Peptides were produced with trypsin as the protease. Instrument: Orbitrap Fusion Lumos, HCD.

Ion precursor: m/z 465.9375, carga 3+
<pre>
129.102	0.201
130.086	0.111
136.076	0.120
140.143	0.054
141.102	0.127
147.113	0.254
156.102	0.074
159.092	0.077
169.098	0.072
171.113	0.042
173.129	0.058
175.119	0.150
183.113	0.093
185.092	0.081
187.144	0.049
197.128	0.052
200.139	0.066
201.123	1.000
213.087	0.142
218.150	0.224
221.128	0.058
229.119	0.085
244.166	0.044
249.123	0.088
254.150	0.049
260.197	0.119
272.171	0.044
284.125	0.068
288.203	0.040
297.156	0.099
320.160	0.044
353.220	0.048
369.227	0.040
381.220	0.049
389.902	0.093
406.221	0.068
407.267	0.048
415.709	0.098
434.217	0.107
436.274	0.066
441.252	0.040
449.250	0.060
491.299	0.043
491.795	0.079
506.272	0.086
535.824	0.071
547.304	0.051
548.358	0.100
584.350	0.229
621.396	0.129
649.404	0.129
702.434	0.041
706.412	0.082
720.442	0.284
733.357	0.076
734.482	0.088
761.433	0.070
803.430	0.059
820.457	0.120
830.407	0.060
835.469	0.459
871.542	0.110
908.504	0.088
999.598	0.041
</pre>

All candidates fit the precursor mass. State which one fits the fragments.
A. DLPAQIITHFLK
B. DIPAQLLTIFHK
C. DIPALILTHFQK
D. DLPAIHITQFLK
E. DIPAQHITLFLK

Candidate E.

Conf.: 99%
What each peak is:
129.102 y(1)-H2O
130.086 y(1)-NH3
147.113 y(1)
201.123 a(2)
229.119 b(2)
260.197 y(2)
297.156 internal PAQ
389.902 y(10)+++
407.267 y(3)
434.217 internal PAQH
436.274 y(7)++
491.299 y(8)-H2O++
491.795 y(8)-NH3++
535.824 y(9)++
584.350 y(10)++
621.396 y(5)
734.482 y(6)
871.542 y(7)
999.598 y(8)